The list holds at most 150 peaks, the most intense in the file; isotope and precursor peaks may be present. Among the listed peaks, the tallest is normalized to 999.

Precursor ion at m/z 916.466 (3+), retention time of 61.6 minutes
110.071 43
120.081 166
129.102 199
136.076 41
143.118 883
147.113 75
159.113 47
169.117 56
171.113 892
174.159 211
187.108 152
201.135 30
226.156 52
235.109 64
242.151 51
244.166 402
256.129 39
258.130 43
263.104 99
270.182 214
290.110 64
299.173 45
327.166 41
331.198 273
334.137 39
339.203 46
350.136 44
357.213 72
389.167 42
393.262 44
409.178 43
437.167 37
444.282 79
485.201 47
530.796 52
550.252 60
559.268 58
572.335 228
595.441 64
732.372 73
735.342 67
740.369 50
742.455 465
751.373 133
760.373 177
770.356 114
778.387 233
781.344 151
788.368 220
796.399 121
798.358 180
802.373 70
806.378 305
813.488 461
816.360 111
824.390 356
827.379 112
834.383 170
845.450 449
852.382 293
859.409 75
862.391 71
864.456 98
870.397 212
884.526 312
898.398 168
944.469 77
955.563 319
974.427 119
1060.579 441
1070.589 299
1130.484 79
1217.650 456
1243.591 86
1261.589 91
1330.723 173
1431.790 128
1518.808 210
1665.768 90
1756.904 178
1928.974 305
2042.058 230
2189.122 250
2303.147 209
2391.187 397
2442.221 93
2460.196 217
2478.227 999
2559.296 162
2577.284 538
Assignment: AVVSSDFLGDTHSTIFDAAAGIQLSPK
Confidence in the match: confident
Elemental formula: C122H191N31O41; Share of listed intensity explained: 63%; Cleavages seen: 21 of 26; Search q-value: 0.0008; Order taken from the database: A1-V2, S5-D6, G9-D10, T11-H12, G21-I22
Annotation:
mz,ion
147.113,y1
244.166,y2
331.198,y3
444.282,y4
572.335,y5
742.455,y7
813.488,y8
884.526,y9
955.563,y10
1070.589,y11
1217.650,y12
1330.723,y13
1431.790,y14
1518.808,y15
1756.904,y17
1928.974,y19
2042.058,y20
2189.122,y21
2391.187,y23
2478.227,y24
2577.284,y25
171.113,b2
270.182,b3
357.213,b4
559.268,b6
129.102,y1-H2O
226.156,y2-H2O
2460.196,y24-H2O
2559.296,y25-H2O
339.203,b4-H2O
143.118,a2
159.113,int VS-CO
187.108,int VS
235.109,int DF-CO
242.151,int IQ
263.104,int DF
299.173,int GIQ
350.136,int SDF
389.167,int VSSD
437.167,int SSDF
110.071,immonium H
120.081,immonium F

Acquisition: Digestion was done with trypsin.